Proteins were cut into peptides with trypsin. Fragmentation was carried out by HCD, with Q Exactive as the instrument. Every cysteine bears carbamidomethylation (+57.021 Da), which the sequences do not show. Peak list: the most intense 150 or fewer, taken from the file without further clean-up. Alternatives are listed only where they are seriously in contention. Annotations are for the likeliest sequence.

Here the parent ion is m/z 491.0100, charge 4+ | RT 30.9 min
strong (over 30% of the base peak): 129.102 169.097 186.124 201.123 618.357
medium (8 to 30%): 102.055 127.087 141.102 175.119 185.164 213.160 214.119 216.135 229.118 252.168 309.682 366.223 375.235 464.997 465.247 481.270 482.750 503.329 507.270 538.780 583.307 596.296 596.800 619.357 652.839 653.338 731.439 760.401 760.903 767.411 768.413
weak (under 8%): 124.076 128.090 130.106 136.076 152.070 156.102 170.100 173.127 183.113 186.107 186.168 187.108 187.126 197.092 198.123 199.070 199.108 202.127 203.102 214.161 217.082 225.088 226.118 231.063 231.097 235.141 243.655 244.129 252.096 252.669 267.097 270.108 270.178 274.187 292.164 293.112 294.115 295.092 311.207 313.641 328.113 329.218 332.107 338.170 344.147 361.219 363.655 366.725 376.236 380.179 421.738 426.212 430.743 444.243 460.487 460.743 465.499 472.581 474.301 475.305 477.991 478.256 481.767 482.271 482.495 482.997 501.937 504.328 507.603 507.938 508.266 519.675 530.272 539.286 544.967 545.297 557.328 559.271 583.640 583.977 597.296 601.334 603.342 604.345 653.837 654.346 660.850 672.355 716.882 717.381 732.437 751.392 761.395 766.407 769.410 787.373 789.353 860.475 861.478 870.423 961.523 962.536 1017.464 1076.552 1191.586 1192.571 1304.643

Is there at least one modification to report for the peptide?
The answer is no.

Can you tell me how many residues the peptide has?
The peptide is 17 residues long.

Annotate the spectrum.
175.119 is y1, 274.187 is y2, 375.235 is y3, 503.329 is y4, 252.168 is y4++, 618.357 is y5, 309.682 is y5++, 731.439 is y6, 366.223 is y6++, 860.475 is y7, 430.743 is y7++, 961.523 is y8, 481.270 is y8++, 1076.552 is y9, 538.780 is y9++, 1191.586 is y10, 596.296 is y10++, 652.839 is y11++, 716.882 is y12++, 478.256 is y12+++, 760.401 is y13++, 507.270 is y13+++, 544.967 is y14+++, 583.307 is y15+++, 214.119 is b2, 243.655 is y4-NH3++, 601.334 is y5-NH3, 421.738 is y7-H2O++, 530.272 is y9-NH3++, 751.392 is y13-H2O++, 197.092 is b2-NH3, 186.124 is a2, 654.346 is precursor+++, 173.127 is internal-IS-CO, 183.113 is internal-IS-H2O, 198.123 is internal-SK-H2O, 199.070 is internal-DT-H2O, 201.123 is internal-IS, 203.102 is internal-TE-CO, 216.135 is internal-SK, 217.082 is internal-DT, 229.118 is internal-DI, 231.063 is internal-DD, 231.097 is internal-TE, 244.129 is internal-DK, 311.207 is internal-ISK-H2O, 329.218 is internal-ISK, 332.107 is internal-DDT, 344.147 is internal-LDD, 444.243 is internal-DISK, 102.055 is E immonium, 187.126 is a2 isotope, 202.127 is internal-IS isotope, 252.669 is y4++ isotope, 366.725 is y6++ isotope, 376.236 is y3 isotope, 481.767 is y8++ isotope, 482.271 is y8++ 2nd isotope, 504.328 is y4 isotope, 507.603 is y13+++ isotope, 507.938 is y13+++ 2nd isotope, 539.286 is y9++ isotope, 583.640 is y15+++ isotope, 583.977 is y15+++ 2nd isotope, 596.800 is y10++ isotope, 597.296 is y10++ 2nd isotope, 619.357 is y5 isotope, 653.338 is y11++ isotope, 653.837 is y11++ 2nd isotope, 717.381 is y12++ isotope, 732.437 is y6 isotope, 760.903 is y13++ isotope, 861.478 is y7 isotope

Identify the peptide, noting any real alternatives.
NVDISKLDDTEIDKTVR
Confidence in the match: 0.99
Could also be: n/a
Likely co-fragmented peptide: LVYEISVR, charge 2, m/z 489.78; its peaks: 213.160 is b2, 361.219 is y3, 474.301 is y4, 603.342 is y5, 766.407 is y6